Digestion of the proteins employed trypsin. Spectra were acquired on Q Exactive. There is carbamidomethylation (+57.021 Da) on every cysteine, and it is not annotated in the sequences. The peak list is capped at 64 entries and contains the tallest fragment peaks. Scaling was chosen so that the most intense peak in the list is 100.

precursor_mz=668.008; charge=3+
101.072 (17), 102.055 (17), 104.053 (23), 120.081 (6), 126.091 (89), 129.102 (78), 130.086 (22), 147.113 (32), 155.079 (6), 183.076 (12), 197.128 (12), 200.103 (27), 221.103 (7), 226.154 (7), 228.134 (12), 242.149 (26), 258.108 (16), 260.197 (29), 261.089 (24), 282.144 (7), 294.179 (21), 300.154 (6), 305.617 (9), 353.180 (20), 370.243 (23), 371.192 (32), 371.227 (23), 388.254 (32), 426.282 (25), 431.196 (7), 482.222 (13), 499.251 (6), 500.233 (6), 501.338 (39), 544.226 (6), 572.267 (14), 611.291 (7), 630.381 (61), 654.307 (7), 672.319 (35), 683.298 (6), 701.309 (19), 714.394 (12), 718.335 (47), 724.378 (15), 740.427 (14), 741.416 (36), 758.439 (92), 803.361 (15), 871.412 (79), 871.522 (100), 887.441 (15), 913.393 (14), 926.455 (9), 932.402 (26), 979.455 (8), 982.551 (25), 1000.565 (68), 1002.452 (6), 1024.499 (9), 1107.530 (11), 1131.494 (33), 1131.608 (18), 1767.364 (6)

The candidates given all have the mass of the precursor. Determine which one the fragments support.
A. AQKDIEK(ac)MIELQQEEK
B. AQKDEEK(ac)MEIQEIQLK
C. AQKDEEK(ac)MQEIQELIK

Final answer: B, AQKDEEK(ac)MEIQEIQLK.

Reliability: 0.99
Peak identities:
y1+	147.113
y2+	260.197
y3+	388.254
y4+	501.338
y5+	630.381
y6+	758.439
y7+	871.522
y8+	1000.565
y9+	1131.608
b2+	200.103
b5+	572.267
b6+	701.309
b7+	871.412
b8+	1002.452
b9+	1131.494
y1-H2O+	129.102
y1-NH3+	130.086
y3-H2O+	370.243
y3-NH3+	371.227
y6-H2O+	740.427
y6-NH3+	741.416
y8-H2O+	982.551
b2-NH3+	183.076
b6-H2O+	683.298
internal-IQ	242.149
internal-QE	258.108
internal-ME	261.089
internal-EK(ac)-H2O	282.144
internal-EK(ac)	300.154
internal-EIQ-H2O	353.180
internal-EIQ	371.192
internal-EK(ac)M	431.196
internal-QEIQ	499.251
internal-EIQE	500.233
internal-DEEK(ac)	544.226
immonium Q	101.072
immonium E	102.055
immonium M	104.053
immonium K(ac)-NH3	126.091